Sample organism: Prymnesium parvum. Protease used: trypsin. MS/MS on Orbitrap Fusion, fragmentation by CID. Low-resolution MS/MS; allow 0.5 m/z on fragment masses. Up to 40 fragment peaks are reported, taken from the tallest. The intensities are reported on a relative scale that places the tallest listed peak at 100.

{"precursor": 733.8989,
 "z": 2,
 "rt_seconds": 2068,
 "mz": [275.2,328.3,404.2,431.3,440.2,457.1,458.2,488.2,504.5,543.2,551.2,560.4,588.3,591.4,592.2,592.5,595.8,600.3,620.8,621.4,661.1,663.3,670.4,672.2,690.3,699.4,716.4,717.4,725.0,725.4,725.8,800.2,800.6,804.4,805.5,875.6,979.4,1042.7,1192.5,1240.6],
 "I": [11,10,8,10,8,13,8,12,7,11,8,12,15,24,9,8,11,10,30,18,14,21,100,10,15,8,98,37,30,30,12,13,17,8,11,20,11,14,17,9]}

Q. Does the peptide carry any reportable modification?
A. No, none.

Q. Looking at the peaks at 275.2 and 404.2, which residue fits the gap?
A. That is a gap of 129.0, so it matches glutamate (E) (residue mass 129.0).

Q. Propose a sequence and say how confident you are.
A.
- LIAQQLHASTEQK (99%)

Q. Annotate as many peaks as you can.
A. 275.2 -> y2+; 404.2 -> y3+; 457.1 -> y8++; 488.2 -> y4-NH3+; 620.8 -> y11++; 661.1 -> b12++; 663.3 -> y6+; 725.0 -> p-H2O++; 800.6 -> y7+; 804.4 -> b7+; 875.6 -> b8+; 1192.5 -> b11+; 1240.6 -> y11+

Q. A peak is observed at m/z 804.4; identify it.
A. m/z 804.4 is labelled b7+, which refers to the first 7 residues (LIAQQLH), charge 1+.

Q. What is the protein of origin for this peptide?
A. Dynamin GTPase (AB1Y20_021226, A0AB34JKX7), residues 509 to 521.

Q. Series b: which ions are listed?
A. b7, b8, b11 and b12.

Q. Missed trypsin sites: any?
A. There are none.